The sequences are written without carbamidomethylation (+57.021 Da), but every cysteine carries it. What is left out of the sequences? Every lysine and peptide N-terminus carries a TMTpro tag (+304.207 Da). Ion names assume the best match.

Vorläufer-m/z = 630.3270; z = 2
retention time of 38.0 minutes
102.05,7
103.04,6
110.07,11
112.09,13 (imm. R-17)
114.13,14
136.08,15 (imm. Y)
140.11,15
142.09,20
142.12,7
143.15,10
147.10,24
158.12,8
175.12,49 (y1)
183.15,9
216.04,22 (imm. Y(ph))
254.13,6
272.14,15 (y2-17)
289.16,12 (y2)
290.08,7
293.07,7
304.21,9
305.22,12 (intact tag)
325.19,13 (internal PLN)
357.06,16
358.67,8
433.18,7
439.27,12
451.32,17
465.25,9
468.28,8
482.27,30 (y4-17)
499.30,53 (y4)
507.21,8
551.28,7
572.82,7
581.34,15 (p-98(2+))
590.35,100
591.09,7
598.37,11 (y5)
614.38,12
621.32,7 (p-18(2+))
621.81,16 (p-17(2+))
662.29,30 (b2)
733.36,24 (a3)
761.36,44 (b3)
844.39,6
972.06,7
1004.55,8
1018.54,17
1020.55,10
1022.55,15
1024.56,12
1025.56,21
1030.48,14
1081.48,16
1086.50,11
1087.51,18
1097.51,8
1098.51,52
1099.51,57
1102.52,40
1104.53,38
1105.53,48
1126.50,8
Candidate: Y[Phospho]NVPLNR
P(correct): 0.95
Could also be: -
Modifications: phosphorylation on Y1 | Theoretical neutral mass: 1258.6396 Da | Error: -0.1 ppm | Intensity explained: 33% | Backbone bonds with an ion: 4 of 6 | From protein: LIM domain and actin-binding protein 1 (LIMA1, Q9UHB6) | Position in protein: 190-196 | Species: Homo sapiens | Stretches of unproven order: Y1-N2, P4-L5

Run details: The sample material stems from Homo sapiens. Sample details: strain: SU.86.86; material: pancreatic cancer cells. The digestion used trypsin. The peptide ions were fragmented by HCD; the mass spectrometer was Orbitrap Exploris 480.